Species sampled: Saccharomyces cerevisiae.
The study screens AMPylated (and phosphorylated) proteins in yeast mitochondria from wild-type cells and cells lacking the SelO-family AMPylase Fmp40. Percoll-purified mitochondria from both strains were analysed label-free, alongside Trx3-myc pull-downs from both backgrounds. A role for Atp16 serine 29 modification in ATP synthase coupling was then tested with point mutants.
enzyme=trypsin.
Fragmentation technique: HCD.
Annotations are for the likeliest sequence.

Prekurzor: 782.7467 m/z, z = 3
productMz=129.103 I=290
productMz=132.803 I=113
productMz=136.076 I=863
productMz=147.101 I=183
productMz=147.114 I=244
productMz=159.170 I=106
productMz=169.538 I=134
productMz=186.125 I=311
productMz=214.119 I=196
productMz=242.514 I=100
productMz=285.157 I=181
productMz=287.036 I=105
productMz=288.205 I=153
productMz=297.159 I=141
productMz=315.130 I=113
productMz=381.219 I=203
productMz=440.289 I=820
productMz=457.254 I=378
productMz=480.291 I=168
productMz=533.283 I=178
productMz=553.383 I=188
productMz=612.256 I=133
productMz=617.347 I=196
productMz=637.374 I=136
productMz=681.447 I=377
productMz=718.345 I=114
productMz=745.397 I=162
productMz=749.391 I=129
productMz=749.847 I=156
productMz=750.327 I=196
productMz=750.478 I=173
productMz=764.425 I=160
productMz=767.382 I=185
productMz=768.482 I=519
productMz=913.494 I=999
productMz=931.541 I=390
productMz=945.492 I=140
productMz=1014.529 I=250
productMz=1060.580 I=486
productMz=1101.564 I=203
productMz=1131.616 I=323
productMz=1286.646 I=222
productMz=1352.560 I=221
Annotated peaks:
y1 +K: 147.114
y3 +YA: 381.219
y4 +V: 480.291
y5 +H: 617.347
y6 +Q: 745.397
y8 +PA: 913.494
y8^2: 457.254
y9 +T: 1014.529
y10 +S: 1101.564
y12 +AN: 1286.646
b4: 440.289
b5 +L: 553.383
b6 +Q: 681.447
b7 +S: 768.482
b8 +Y: 931.541
b9 +E: 1060.580
b10 +A: 1131.616
y1-H2O: 129.103
b7-H2O: 750.478
internal PAQ: 297.159
internal EAN: 315.130
internal PAQHV: 533.283
imm Y: 136.076
Sequences that fit:
1. RGLILQSYEANSTPAQHVYAK	almost certain, 99%
Modifications: none; Precursor error: +2.3 ppm; Matched intensity: 71%; From protein: NAD-dependent malic enzyme, mitochondrial (MAE1, P36013); Organism: Saccharomyces cerevisiae; Neutral mass: 2345.218 Da